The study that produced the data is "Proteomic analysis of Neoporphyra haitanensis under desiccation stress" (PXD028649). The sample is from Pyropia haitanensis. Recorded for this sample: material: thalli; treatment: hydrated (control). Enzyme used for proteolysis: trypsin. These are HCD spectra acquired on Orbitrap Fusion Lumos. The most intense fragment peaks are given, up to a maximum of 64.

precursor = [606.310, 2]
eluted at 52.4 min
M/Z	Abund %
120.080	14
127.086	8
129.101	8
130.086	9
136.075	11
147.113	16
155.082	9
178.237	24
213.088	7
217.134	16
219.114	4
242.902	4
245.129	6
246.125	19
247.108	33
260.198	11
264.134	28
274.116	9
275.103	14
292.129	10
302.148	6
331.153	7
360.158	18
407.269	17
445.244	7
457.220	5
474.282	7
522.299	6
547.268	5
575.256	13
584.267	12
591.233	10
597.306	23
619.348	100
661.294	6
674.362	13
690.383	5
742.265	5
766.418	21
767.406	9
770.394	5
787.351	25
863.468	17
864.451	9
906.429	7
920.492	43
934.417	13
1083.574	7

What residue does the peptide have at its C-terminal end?
Lysine [K].

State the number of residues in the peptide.
The peptide has 10 residues.

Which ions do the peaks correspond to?
147.113 → y1 +K
260.198 → y2 +L
407.269 → y3 +F
522.299 → y4 +D
619.348 → y5 +P
766.418 → y6 +F
863.468 → y7 +P
920.492 → y8 +G
292.129 → b2 +QY
130.086 → y1-NH3
274.116 → b2-H2O
275.103 → b2-NH3
575.256 → b5-H2O
787.351 → b7-H2O
934.417 → b8-H2O
264.134 → a2
597.306 → precursor-H2O 2+
127.086 → GP-CO internal
155.082 → GP internal
213.088 → PD internal
217.134 → PF-CO internal
245.129 → PF internal
360.158 → FPD internal
120.080 → Imm-F
136.075 → Imm-Y

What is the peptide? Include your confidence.
1. QYGPFPDFLK | confident

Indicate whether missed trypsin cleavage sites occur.
Zero missed sites.

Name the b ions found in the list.
b2.